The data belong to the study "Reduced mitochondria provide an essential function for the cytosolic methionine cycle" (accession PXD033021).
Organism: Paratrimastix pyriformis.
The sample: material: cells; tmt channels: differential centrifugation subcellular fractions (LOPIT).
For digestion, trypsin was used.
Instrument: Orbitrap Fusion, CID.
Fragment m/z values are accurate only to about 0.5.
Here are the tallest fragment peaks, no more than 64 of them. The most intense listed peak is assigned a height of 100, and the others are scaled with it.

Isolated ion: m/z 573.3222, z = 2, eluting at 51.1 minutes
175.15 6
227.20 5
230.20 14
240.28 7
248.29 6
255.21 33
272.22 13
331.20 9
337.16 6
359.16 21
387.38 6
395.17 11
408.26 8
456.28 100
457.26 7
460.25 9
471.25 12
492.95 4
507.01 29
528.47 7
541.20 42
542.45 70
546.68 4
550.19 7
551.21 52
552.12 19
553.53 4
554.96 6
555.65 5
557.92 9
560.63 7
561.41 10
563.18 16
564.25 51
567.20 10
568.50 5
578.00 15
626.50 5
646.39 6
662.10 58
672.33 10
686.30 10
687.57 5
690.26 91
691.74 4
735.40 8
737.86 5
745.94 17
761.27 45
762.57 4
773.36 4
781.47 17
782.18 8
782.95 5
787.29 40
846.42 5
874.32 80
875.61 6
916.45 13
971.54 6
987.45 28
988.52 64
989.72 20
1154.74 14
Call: (tmt)-ETTEALPR (high, 99%)
Mods: a TMT 6/10/11-plex tag on the N-terminus; Monoisotopic mass: 1144.6291 Da; Precursor error: +0.7 ppm; Bonds covered: 7 of 7; Cleavage: one end was not made by the enzyme; Residues whose order the peaks leave open: none
Fragment matches: 456.28 (y4) | 690.26 (b4) | 874.32 (b6) | 564.25 (prec-H2O++) | 761.27 (b5) | 787.29 (y7) | 359.16 (b1) | 272.22 (y2) | 567.20 (y5-H2O) | 686.30 (y6) | 672.33 (b4-H2O) | 561.41 (b3) | 460.25 (b2) | 331.20 (a1) | 457.26 (y4 M+1) | 971.54 (b7) | 175.15 (y1) | 846.42 (a6)